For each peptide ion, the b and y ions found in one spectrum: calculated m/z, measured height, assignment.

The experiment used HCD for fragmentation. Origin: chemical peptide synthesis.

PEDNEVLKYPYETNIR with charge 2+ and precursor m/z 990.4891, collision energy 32
[175.119,86] [y1+]
[227.103,107] [b2+]
[288.203,23] [y2+]
[342.130,175] [b3+]
[402.246,22] [y3+]
[456.173,155] [b4+]
[503.294,128] [y4+]
[585.215,439] [b5+]
[592.309,9] [y9++]
[632.336,34] [y5+]
[684.284,247] [b6+]
[795.400,42] [y6+]
[797.368,89] [b7+]
[819.928,51] [y13++]
[877.441,61] [y14++]
[892.452,1000] [y7+]
[925.463,68] [b8+]
[941.963,21] [y15++]
[1055.516,776] [y8+]
[1088.526,85] [b9+]
[1183.611,454] [y9+]
[1185.579,10] [b10+]
[1296.695,462] [y10+]
[1395.763,151] [y11+]
[1477.685,5] [b12+]
[1524.806,42] [y12+]
[1638.849,13] [y13+]
[1692.775,6] [b14+]
[1753.875,16] [y14+]
[1882.918,6] [y15+]

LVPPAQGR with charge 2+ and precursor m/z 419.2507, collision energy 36
[175.119,248] [y1+]
[213.160,45] [b2+]
[232.140,33] [y2+]
[264.648,427] [y5++]
[313.174,229] [y6++]
[360.199,93] [y3+]
[431.236,267] [y4+]
[528.289,1000] [y5+]
[625.342,361] [y6+]

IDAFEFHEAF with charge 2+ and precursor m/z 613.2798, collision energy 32
[166.086,436] [y1+]
[229.118,1000] [b2+]
[237.123,39] [y2+]
[300.155,315] [b3+]
[503.225,459] [y4+]
[650.293,218] [y5+]
[779.336,233] [y6+]
[926.404,223] [y7+]
[989.436,40] [b8+]
[997.441,302] [y8+]
[1060.473,33] [b9+]
[1112.468,322] [y9+]

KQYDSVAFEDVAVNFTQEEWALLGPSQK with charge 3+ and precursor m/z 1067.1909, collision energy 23
[147.113,37] [y1+]
[257.161,15] [b2+]
[275.171,31] [y2+]
[362.203,14] [y3+]
[459.256,375] [y4+]
[516.278,1000] [y5+]
[535.251,40] [b4+]
[592.267,68] [b10++]
[622.283,23] [b5+]
[629.362,362] [y6+]
[641.801,52] [b11++]
[677.320,62] [b12++]
[693.357,24] [y12++]
[721.352,99] [b6+]
[726.854,38] [b13++]
[742.446,278] [y7+]
[743.880,31] [y13++]
[783.875,22] [b14++]
[792.389,96] [b7+]
[813.483,236] [y8+]
[857.410,91] [b15++]
[907.933,25] [b16++]
[939.457,86] [b8+]
[971.963,15] [b17++]
[999.562,166] [y9+]
[1036.484,43] [b18++]
[1068.500,256] [b9+]
[1101.005,52] [b19++]
[1128.605,145] [y10+]
[1183.527,120] [b10+]
[1194.045,37] [b20++]
[1204.592,24] [y21++]
[1229.563,62] [b21++]
[1257.647,148] [y11+]
[1282.595,108] [b11+]
[1286.106,40] [b22++]
[1289.645,26] [y23++]
[1342.648,25] [b23++]
[1353.632,121] [b12+]
[1371.158,13] [b24++]
[1385.706,91] [y12+]
[1452.701,138] [b13+]
[1486.754,127] [y13+]
[1566.743,35] [b14+]
[1633.822,52] [y14+]
[1713.812,36] [b15+]
[1747.865,75] [y15+]
[1814.859,20] [b16+]
[1846.933,13] [y16+]
[1917.970,16] [y17+]

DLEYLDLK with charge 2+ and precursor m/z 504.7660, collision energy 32
[147.113,202] [y1+]
[229.118,723] [b2+]
[244.658,3] [y4++]
[260.197,691] [y2+]
[326.189,5] [y5++]
[358.161,166] [b3+]
[375.224,384] [y3+]
[447.253,6] [y7++]
[488.308,283] [y4+]
[521.224,191] [b4+]
[634.308,47] [b5+]
[651.371,694] [y5+]
[780.414,1000] [y6+]
[893.498,8] [y7+]

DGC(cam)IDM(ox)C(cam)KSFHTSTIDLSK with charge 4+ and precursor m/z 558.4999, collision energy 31
[147.113,453] [y1+]
[173.056,546] [b2+]
[234.145,535] [y2+]
[333.086,624] [b3+]
[347.229,733] [y3+]
[462.256,328] [y4+]
[501.267,275] [y9++]
[557.601,264] [y14+++]
[595.943,929] [y15+++]
[618.317,164] [y11++]
[633.638,1000] [y16+++]
[676.388,250] [y6+]
[682.364,166] [y12++]
[686.981,324] [y17+++]
[705.988,138] [y18+++]
[762.380,286] [y13++]
[763.420,627] [y7+]
[835.897,135] [y14++]
[864.467,640] [y8+]
[893.411,360] [y15++]
[1235.627,48] [y11+]

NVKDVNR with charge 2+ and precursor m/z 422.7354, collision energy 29
[175.119,68] [y1+]
[214.119,111] [b2+]
[289.162,29] [y2+]
[316.180,284] [y5++]
[365.714,137] [y6++]
[388.230,241] [y3+]
[457.241,35] [b4+]
[503.257,564] [y4+]
[631.352,1000] [y5+]
[670.352,4] [b6+]
[730.421,40] [y6+]

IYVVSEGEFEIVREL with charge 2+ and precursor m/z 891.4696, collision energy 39
[132.102,7] [y1+]
[277.155,1000] [b2+]
[376.223,167] [b3+]
[417.246,123] [y3+]
[475.292,9] [b4+]
[516.314,123] [y4+]
[629.398,133] [y5+]
[758.441,69] [y6+]
[905.509,168] [y7+]
[1034.552,40] [y8+]
[1091.573,292] [y9+]
[1220.616,96] [y10+]
[1307.648,403] [y11+]
[1406.716,248] [y12+]
[1505.785,127] [y13+]
[1668.848,12] [y14+]

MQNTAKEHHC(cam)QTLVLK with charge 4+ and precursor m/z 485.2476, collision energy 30
[147.113,1000] [y1+]
[260.106,274] [b2+]
[260.197,445] [y2+]
[359.265,140] [y3+]
[431.247,68] [y7++]
[499.776,568] [y8++]
[522.280,92] [y13+++]
[560.295,843] [y14+++]
[568.306,519] [y9++]
[573.397,94] [y5+]
[602.981,736] [y15+++]
[632.827,225] [y10++]
[696.874,111] [y11++]
[732.393,299] [y12++]
[733.817,274] [b12++]
[782.917,258] [y13++]
[790.359,108] [b13++]
[839.893,287] [b14++]
[861.486,296] [y7+]

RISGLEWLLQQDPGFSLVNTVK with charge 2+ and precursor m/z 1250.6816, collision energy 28
[347.229,42] [y3+]
[461.272,155] [y4+]
[560.340,58] [y5+]
[656.373,89] [b6+]
[673.424,47] [y6+]
[760.456,45] [y7+]
[842.452,82] [b7+]
[914.473,38] [b16++]
[955.536,92] [b8+]
[1020.549,65] [b18++]
[1061.599,980] [y10+]
[1068.620,172] [b9+]
[1128.095,68] [b20++]
[1176.626,64] [y11+]
[1177.629,50] [b21++]
[1196.679,114] [b10+]
[1324.737,109] [b11+]
[1432.743,42] [y13+]
[1439.764,1000] [b12+]
[1545.827,39] [y14+]
[1941.023,35] [b17+]